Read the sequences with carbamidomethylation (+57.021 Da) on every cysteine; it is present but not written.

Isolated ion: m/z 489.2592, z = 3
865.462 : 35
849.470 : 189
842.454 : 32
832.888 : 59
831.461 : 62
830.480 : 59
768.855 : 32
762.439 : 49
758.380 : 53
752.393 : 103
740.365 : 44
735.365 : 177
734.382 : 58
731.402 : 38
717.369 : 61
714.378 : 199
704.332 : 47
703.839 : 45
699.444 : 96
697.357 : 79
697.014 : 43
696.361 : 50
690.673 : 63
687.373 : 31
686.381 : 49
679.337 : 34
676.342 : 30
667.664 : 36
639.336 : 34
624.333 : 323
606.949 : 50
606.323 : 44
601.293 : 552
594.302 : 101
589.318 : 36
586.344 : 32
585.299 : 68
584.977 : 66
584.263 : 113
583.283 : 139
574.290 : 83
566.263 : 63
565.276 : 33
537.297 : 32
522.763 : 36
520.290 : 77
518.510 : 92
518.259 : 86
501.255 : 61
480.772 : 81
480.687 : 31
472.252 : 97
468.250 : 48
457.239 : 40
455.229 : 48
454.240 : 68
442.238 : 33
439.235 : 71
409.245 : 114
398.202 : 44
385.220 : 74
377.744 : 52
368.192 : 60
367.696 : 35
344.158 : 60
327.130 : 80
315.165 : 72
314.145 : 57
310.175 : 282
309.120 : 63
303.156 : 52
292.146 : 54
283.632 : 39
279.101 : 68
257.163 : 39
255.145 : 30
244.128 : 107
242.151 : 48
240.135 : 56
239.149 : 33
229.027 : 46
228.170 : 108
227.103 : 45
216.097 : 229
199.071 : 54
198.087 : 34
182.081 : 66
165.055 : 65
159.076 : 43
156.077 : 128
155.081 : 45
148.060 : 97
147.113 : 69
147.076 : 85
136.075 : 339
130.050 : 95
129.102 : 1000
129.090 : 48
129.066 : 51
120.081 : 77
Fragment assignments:
182.081 → y1 +Y
310.175 → y2 +K
409.245 → y3 +V
537.297 → y4 +Q
624.333 → y5 +S
752.393 → y6 +Q
257.163 → b2 +KQ
385.220 → b3 +Q
472.252 → b4 +S
601.293 → b5 +E
714.378 → b6 +L
147.076 → y2-NH3^2
606.323 → y5-H2O
734.382 → y6-H2O
735.365 → y6-NH3
367.696 → y6-H2O^2
239.149 → b2-H2O
240.135 → b2-NH3
120.081 → b2-H2O^2
368.192 → b3-NH3
454.240 → b4-H2O
455.229 → b4-NH3
583.283 → b5-H2O
584.263 → b5-NH3
292.146 → b5-H2O^2
696.361 → b6-H2O
697.357 → b6-NH3
686.381 → a6
315.165 → int. SQV
344.158 → int. QQS
457.239 → int. LQSQ
136.075 → immonium Y
Leading candidate: KQQSELQSQVKY (confidence 99%)
PTMs: none
Chemical formula: C63H104N18O22
Calculated mass: 1464.7573 Da
Error: -1.0 ppm
Bonds covered: 10 of 11
Source protein: Isoform 2 of Nebulette (NEBL, O76041-2)
Species: Homo sapiens
Neutral mass: 1464.756 Da
Order taken from the database: K1-Q2

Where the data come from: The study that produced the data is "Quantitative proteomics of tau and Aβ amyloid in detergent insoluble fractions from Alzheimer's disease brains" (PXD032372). Source species: Homo sapiens. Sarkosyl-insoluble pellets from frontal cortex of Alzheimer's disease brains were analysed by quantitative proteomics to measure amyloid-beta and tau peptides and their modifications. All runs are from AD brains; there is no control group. Conditions of this sample: material: frontal cortex; clinical group: Alzheimer's disease. Digest: Lys-N. The measurements used Orbitrap Eclipse as the mass spectrometer and HCD for fragmentation.